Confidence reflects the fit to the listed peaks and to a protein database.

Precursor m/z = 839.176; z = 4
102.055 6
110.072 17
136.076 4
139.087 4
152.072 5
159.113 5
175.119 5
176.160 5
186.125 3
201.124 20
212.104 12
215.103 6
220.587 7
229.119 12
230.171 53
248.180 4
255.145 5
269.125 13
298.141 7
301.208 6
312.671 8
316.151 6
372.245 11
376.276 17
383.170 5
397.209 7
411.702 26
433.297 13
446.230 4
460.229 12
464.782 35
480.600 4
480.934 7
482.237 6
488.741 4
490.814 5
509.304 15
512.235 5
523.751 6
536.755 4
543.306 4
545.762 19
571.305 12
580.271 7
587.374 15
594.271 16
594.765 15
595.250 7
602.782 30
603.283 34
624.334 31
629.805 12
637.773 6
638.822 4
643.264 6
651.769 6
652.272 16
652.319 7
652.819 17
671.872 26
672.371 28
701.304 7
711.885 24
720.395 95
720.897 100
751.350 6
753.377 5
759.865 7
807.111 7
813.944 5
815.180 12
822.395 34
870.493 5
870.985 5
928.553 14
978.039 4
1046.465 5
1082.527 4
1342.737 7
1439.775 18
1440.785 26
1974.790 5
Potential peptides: {"[TMT6plex]-AAHDES[Phospho]PGNNVVDISVPPTTDGQRPNK[TMT6plex]": "99%"}
Mods: a TMT 6/10/11-plex tag on the N-terminus, phosphorylation on S6 and a TMT 6/10/11-plex tag on K27 | Elemental formula: C133[13C]8H228N39[15N]2O51P | Explained intensity: 76% | Backbone bonds with an ion: 12 of 26 | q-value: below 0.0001 | Species: Mus musculus | Stretches of unproven order: S6-N10, V12-V16, P18-D21, G22-R24, P25-N26
Ions assigned:
ion	m/z
y1	376.276
y3	587.374
y6	928.553
y6^2	464.782
y10	1342.737
y10^2	671.872
y11	1439.775
y11^2	720.395
y11^3	480.600
b1	301.208
b2	372.245
b3	509.304
b4	624.334
b4^2	312.671
b5	753.377
b10^2	651.769
b11^2	701.304
y11-NH3^2	711.885
b6-H3PO4	822.395
b6-H3PO4^2	411.702
b7-H3PO4^2	460.229
b8-H3PO4^2	488.741
b9-H3PO4^2	545.762
b10-H3PO4^2	602.782
b10-NH3^2	643.264
b11-H3PO4^2	652.319
internal IS	201.124
internal PN	212.104
internal VD	215.103
internal DI	229.119
internal PGN	269.125
internal DIS-H2O	298.141
internal DIS	316.151
internal PGNN	383.170
internal PPTT	397.209
internal PGNNV	482.237
internal PPTTD	512.235
imm E	102.055
imm H	110.072
cleaved tag	230.171
y11^3 M+1	480.934
b10-H3PO4^2 M+1	603.283
y10^2 M+1	672.371
y11^2 M+1	720.897
y11 M+1	1440.785

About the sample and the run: Material from Mus musculus was analysed. Protease used: trypsin. Fragmentation type: HCD.